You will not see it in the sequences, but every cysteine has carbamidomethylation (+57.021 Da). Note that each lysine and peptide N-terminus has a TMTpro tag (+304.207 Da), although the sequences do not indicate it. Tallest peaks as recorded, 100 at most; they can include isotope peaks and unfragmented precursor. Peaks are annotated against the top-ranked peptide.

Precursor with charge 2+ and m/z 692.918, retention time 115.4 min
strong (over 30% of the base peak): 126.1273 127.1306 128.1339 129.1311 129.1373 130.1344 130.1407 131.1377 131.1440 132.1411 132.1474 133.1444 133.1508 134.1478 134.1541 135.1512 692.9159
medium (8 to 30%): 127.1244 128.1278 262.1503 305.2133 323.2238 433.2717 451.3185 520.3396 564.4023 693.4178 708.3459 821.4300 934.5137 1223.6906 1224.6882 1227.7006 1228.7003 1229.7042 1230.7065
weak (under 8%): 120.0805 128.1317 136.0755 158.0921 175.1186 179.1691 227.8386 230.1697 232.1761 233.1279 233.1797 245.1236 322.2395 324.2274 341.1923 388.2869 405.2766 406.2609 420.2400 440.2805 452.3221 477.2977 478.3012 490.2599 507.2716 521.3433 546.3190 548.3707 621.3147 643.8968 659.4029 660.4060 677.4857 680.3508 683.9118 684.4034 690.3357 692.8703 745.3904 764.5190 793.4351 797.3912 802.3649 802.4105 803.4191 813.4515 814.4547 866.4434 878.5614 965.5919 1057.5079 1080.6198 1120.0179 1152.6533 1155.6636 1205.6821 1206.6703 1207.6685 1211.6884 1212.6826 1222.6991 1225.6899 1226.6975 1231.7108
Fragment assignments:
- tag reporter, 126.1273
- tag reporter, 127.1244
- tag reporter, 127.1306
- tag reporter, 128.1278
- tag reporter, 128.1317
- tag reporter, 128.1339
- tag reporter, 129.1311
- tag reporter, 129.1373
- tag reporter, 130.1344
- tag reporter, 130.1407
- tag reporter, 131.1377
- tag reporter, 131.1440
- tag reporter, 132.1411
- tag reporter, 132.1474
- tag reporter, 133.1444
- tag reporter, 133.1508
- tag reporter, 134.1478
- tag reporter, 134.1541
- tag reporter, 135.1512
- intact tag, 305.2133
- b1, 420.2400
- y1, 451.3185
- y1 iso1, 452.3221
- b2, 507.2716
- y2, 564.4023
- b3, 621.3147
- y3, 677.4857
- a4, 680.3508
- p-18^2, 683.9118
- p-17^2, 684.4034
- b4-18, 690.3357
- p^2, 692.9159
- p^2 iso1, 693.4178
- b4, 708.3459
- y4, 764.5190
- a5, 793.4351
- b5-18, 803.4191
- b5, 821.4300
- y5, 878.5614
- b6, 934.5137
- y6, 965.5919
Candidate peptides:
#1 DSNSIIK (confidence 0.99)
Modified residues: only the fixed ones
Formula: C48[13C]14H107N11[15N]4O19
Calculated monoisotopic mass: 1383.8219 Da
Explained intensity: 82%
Bonds covered: 6 of 6
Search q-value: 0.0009
Organism: Homo sapiens
Neutral mass: 1383.821 Da

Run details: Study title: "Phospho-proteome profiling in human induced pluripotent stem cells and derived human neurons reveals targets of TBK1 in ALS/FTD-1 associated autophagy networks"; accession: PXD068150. Species sampled: Homo sapiens. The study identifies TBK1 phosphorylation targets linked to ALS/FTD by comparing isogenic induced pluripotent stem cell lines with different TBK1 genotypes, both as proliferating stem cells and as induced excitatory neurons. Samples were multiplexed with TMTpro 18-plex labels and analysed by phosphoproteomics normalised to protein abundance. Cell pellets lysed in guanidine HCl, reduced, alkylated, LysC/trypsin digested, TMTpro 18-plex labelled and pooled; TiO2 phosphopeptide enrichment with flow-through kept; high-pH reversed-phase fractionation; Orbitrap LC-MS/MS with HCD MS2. Recorded for this sample: method: TMTpro 18-plex, Orbitrap HCD MS2. Protease for the digest: trypsin. Which fragmentation method? HCD.